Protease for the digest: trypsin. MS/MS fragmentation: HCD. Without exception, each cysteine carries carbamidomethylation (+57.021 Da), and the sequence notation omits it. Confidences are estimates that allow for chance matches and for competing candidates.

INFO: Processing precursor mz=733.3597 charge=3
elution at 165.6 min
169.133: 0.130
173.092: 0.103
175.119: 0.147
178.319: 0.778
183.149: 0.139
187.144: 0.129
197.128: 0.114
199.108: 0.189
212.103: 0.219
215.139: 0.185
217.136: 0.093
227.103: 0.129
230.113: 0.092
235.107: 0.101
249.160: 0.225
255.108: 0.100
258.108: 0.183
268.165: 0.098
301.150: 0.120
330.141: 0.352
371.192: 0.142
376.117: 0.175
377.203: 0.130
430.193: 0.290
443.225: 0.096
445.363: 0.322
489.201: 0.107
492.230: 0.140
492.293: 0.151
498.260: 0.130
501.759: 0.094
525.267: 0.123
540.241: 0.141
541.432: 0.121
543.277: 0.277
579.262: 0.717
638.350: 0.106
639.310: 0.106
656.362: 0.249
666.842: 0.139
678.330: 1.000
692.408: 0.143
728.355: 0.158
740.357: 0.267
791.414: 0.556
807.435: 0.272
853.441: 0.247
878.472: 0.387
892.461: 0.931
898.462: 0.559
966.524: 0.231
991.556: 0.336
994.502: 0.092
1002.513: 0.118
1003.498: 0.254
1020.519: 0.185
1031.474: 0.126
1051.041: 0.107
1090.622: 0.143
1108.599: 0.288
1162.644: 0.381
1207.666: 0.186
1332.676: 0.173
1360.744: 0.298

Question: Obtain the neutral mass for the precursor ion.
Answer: The neutral mass is 2197.057 Da, from (m/z − 1.00728) × 3.

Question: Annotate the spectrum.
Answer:
377.20 y3 +TEK
492.23 y4 +D
579.26 y5 +S
678.33 y6 +V
791.41 y7 +L
892.46 y8 +T
1020.52 y9 +Q
173.09 b2 +TA
301.15 b3 +Q
430.19 b4 +E
543.28 b5 +I
656.36 b6 +L
1031.47 b9 +MED
1002.51 y9-H2O
1003.50 y9-NH3
501.76 y9-H2O++
525.27 b5-H2O
638.35 b6-H2O
371.19 internal-QEI
376.12 internal-MED
489.20 internal-LMED

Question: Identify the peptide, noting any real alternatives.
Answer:
1. TAQEILMEDFQTLVSDTEK, 0.99

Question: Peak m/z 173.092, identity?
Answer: At m/z 173.092 the ion is b2, which denotes the first 2 residues (TA), charge 1+.